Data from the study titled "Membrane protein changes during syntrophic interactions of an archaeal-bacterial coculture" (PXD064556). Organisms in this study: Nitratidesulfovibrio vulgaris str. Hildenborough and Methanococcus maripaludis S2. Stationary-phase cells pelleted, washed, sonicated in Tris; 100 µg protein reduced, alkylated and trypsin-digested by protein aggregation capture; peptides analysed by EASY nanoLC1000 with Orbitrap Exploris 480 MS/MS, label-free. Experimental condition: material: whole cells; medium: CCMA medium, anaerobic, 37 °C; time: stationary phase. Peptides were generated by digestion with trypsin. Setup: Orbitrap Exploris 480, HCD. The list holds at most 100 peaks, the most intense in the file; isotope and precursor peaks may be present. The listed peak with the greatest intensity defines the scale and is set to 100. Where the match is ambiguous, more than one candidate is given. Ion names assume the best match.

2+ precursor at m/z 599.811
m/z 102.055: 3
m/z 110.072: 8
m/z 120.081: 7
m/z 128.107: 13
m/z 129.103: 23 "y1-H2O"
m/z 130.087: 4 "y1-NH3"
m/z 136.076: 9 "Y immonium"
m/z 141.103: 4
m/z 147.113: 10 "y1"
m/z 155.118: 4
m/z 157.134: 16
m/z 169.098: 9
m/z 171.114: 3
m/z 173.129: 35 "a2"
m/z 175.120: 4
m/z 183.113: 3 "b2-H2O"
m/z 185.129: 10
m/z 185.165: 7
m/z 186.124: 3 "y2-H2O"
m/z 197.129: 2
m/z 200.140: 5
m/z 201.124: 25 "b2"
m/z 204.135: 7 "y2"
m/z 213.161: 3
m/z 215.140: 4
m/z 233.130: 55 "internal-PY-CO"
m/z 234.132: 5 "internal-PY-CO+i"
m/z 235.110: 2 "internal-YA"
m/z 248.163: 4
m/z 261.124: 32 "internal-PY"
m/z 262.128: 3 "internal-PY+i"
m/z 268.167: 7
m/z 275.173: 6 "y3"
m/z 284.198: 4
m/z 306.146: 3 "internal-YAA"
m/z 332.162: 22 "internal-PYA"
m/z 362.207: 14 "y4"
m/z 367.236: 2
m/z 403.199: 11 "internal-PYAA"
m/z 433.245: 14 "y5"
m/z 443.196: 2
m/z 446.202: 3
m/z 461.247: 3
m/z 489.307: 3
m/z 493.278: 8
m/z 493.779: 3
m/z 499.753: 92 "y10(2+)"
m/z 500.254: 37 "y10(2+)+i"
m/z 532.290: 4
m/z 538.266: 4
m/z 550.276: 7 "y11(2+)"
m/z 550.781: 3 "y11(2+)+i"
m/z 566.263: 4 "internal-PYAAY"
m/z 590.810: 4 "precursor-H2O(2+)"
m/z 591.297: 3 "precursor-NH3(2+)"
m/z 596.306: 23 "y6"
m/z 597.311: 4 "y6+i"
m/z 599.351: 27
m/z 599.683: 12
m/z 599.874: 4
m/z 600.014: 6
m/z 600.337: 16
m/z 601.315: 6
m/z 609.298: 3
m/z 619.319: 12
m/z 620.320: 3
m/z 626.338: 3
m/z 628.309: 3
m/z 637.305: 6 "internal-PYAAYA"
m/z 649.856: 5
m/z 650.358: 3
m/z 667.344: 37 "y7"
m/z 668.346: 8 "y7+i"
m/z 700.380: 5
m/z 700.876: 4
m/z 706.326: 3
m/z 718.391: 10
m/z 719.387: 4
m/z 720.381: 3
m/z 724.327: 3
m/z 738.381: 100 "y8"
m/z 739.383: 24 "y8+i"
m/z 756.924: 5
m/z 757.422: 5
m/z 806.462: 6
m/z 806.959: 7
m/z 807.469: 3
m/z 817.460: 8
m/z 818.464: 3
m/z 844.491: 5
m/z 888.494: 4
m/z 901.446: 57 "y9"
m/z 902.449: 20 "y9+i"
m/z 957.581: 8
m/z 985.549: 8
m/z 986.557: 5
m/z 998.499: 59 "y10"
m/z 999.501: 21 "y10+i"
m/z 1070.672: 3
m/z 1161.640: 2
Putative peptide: VTPYAAYASAGK 0.99
Modified residues: none
Elemental formula: C55H83N13O17
Bond coverage: 11 of 11
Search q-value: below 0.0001
Observed mass: 1197.607 Da
Residues the ladder does not order: none